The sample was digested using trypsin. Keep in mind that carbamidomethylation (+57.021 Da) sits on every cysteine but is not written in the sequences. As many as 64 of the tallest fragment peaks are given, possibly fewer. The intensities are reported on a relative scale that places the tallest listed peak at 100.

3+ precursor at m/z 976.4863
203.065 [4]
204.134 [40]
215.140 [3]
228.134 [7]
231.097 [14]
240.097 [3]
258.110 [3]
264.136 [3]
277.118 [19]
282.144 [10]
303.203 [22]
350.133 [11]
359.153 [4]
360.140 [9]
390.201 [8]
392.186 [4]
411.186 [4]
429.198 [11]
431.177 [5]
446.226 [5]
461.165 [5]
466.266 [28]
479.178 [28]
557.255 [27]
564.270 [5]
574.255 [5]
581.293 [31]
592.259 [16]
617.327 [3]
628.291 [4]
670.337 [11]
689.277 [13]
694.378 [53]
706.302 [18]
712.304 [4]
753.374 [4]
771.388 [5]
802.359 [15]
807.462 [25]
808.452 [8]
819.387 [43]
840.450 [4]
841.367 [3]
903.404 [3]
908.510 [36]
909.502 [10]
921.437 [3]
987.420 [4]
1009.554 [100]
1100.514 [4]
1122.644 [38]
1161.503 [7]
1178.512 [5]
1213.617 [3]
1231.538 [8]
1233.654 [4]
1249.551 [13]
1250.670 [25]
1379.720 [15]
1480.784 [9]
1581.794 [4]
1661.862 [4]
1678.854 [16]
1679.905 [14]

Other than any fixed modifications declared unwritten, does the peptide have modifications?
No.

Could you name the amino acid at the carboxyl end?
Lysine (K)

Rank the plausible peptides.
SDFELNITEEAPTTEQLTTILDYVGK
How sure: very high

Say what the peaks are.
{"203.07": "b2", "204.13": "y2", "215.14": "int IT", "228.13": "int LN", "231.10": "int TE", "240.10": "int EQ-H2O", "258.11": "int EQ", "277.12": "int FE", "282.14": "y5-H2O^2+", "303.20": "y3", "350.13": "b3", "359.15": "int TEQ", "360.14": "int TEE", "390.20": "int FEL", "429.20": "int PTTE", "431.18": "int TEEA", "461.17": "b4-H2O", "466.27": "y4", "479.18": "b4", "557.26": "int PTTEQ", "564.27": "y5-NH3", "574.26": "b5-H2O", "581.29": "y5", "592.26": "b5", "670.34": "int PTTEQL", "689.28": "b6-NH3", "694.38": "y6", "706.30": "b6", "802.36": "b7-NH3", "807.46": "y7", "819.39": "b7", "903.40": "b8-NH3", "908.51": "y8", "1009.55": "y9", "1122.64": "y10", "1161.50": "b10-NH3", "1178.51": "b10", "1231.54": "b11-H2O", "1233.65": "y11-NH3", "1249.55": "b11", "1379.72": "y12", "1480.78": "y13", "1661.86": "y15-NH3"}

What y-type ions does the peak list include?
y2, y3, y4, y5, y6, y7, y8, y9, y10, y12 and y13.